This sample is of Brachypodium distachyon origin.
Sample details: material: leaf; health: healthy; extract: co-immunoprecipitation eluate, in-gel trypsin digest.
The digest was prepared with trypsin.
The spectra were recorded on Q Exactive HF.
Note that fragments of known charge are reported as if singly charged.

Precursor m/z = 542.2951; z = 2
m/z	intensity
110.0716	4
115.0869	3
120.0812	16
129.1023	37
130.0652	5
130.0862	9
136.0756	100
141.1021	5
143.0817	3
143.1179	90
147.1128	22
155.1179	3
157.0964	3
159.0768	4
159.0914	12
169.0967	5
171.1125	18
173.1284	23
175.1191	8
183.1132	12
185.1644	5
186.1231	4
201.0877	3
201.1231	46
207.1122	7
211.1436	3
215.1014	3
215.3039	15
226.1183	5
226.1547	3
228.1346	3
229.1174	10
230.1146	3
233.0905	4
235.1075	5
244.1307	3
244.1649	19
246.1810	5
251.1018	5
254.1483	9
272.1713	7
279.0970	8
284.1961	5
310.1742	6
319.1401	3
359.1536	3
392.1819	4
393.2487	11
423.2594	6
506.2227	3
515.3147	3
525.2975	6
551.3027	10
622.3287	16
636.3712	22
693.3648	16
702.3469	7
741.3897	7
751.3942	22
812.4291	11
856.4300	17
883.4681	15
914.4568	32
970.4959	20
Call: LSAAW[Trp->Kynurenin]QLYK, 0.90
Formula: C51H78N12O14
Explained intensity: 44%
Cleavages seen: 7 of 8
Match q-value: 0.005
Precursor neutral mass: 1082.576 Da
Peak assignments:
y1 147.1128
y2 310.1742
y3 423.2594
y5 741.3897
y6 812.4291
y7 883.4681
y8 970.4959
b2 201.1231
y1-H2O 129.1023
y1-NH3 130.0862
b2-H2O 183.1132
b3-H2O 254.1483
a2 173.1284
a3 244.1649
int(SAA) 230.1146
imm. Y 136.0756
imm. W 159.0914